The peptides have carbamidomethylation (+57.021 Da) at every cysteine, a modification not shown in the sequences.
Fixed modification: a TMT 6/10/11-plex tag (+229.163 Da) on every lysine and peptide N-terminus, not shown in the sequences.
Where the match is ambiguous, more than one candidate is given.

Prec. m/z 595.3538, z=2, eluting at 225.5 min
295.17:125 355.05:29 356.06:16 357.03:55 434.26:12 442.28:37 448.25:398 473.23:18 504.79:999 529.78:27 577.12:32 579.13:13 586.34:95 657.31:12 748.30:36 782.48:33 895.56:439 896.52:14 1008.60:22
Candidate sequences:
  LVPADGILY [99%]
Chemical formula: C54[13C]4H93N10[15N]O15; Calculated monoisotopic mass: 1188.6957 Da; Precursor mass error: -2.2 ppm; Backbone bonds with an ion: 4 of 8; Observed mass: 1188.693 Da; Order taken from the database: L1-V2, P3-G6
Peak assignments:
| m/z | ion |
|---|---|
| 295.17 | y2 |
| 748.30 | y7 |
| 442.28 | b2 |
| 782.48 | b6 |
| 895.56 | b7 |
| 1008.60 | b8 |
| 586.34 | parent-H2O²⁺ |
| 896.52 | b7 13C |

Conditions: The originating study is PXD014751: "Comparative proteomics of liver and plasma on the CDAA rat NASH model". The material is from Rattus norvegicus. Recorded for this sample: strain: Han Wistar (RjHan:WI); time: 12 weeks on diet; diet: CDAA and CSAA animals mixed in one TMT plex. Protease: trypsin. Mass spectrometer: Orbitrap Fusion Lumos. Fragmentation method: CID. Low-resolution MS/MS; allow 0.5 m/z on fragment masses.